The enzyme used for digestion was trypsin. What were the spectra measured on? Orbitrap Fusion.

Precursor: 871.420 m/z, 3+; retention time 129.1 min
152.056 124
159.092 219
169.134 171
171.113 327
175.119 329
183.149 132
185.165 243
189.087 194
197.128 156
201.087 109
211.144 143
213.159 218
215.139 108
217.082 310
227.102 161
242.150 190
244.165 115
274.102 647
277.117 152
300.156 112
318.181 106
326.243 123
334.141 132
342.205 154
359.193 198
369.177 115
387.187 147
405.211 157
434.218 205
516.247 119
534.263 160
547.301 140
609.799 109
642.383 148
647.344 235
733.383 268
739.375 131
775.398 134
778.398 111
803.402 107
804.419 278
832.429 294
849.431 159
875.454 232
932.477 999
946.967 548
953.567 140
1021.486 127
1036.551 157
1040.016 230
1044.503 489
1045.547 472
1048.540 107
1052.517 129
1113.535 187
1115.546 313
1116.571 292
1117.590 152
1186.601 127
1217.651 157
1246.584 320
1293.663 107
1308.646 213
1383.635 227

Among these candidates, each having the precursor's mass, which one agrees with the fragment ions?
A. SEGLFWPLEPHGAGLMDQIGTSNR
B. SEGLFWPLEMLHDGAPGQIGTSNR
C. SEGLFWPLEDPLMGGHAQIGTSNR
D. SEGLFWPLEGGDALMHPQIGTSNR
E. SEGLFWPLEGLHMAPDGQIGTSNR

E
In terms of matched b and y ions, the counts are 11 for A, 11 for B, 10 for C, 10 for D and 15 for E.

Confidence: confident, 99%
Ions assigned: imm W at 159.092 | y1 at 175.119 | a2 at 189.087 | b2 at 217.082 | b3 at 274.102 | int EGL at 300.156 | int GLF at 318.181 | a4 at 359.193 | b4-H2O at 369.177 | b4 at 387.187 | b5-H2O at 516.247 | b5 at 534.263 | y6 at 647.344 | y7 at 775.398 | y8 at 832.429 | y18(2+) at 946.967 | b19(2+) at 1040.016 | y10 at 1044.503 | y20(2+) at 1113.535 | y11 at 1115.546 | y12 at 1246.584 | y13 at 1383.635
Probable second peptide in the scan: LGAPVDRPVMQETTALGAAWLAGMR, 3+, precursor 871.12. Ions: b2 at 171.113 | b3 at 242.150 | y4 at 434.218 | y5 at 547.301 | y6 at 733.383 | y7 at 804.419 | y8 at 875.454 | y9 at 932.477 | y12 at 1217.651 | b12 at 1293.663